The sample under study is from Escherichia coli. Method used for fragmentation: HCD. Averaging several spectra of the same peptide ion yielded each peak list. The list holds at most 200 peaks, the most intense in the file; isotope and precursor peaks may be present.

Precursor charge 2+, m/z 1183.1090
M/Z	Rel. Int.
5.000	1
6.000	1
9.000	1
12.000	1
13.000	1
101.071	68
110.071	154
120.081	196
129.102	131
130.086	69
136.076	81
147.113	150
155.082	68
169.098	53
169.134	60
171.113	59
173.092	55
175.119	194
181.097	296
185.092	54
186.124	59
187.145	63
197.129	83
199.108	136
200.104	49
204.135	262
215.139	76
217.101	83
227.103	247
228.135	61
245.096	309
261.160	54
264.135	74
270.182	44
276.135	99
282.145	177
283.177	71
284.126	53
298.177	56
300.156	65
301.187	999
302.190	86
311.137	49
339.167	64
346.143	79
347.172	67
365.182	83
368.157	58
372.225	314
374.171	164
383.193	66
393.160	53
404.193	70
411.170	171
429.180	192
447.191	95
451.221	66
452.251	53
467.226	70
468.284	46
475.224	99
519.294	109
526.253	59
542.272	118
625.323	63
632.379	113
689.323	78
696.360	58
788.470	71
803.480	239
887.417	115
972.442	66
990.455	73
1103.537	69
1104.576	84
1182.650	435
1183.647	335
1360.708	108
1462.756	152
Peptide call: M[Oxidation]PTTIEATELFQQAGVLFAPGK, 0.99
Formula: C107H169N25O33S | Cleavages seen: 13 of 21 | Taxon: Escherichia coli | Stretches of unproven order: M1-P2, I5-E6, A7-E9, F11-A14, G15-V16
Identified fragments:
301.187  y(3)
372.225  y(4)
245.096  b(2)
181.097  b(2)-CH4SO
204.135  y(2)
120.081  imm F
429.180  b(4)-H2O
282.145  b(3)-CH4SO
147.113  y(1)
199.108  int PT
129.102  y(1)-H2O
632.379  y(6)
519.294  y(5)
475.224  int FQQA
276.135  int FQ
447.191  b(4)
302.190  y(3) 13C
197.129  int TI-H2O
217.101  a(2)
346.143  b(3)
689.323  b(6)
215.139  int TI
990.455  b(9)
283.177  y(3)-H2O
788.470  y(8)
404.193  int FQQ
130.086  y(1)-NH3
1103.537  b(10)
155.082  int PG
101.071  imm Q
383.193  b(4)-CH4SO
972.442  b(9)-H2O
300.156  int PTT
625.323  b(6)-CH4SO
187.145  int TI-CO
228.135  int AGV
186.124  y(2)-H2O
171.113  int PT-CO
696.360  b(7)-CH4SO
173.092  int AT
261.160  int LF
169.098  int AP
200.104  int QA
270.182  int GVL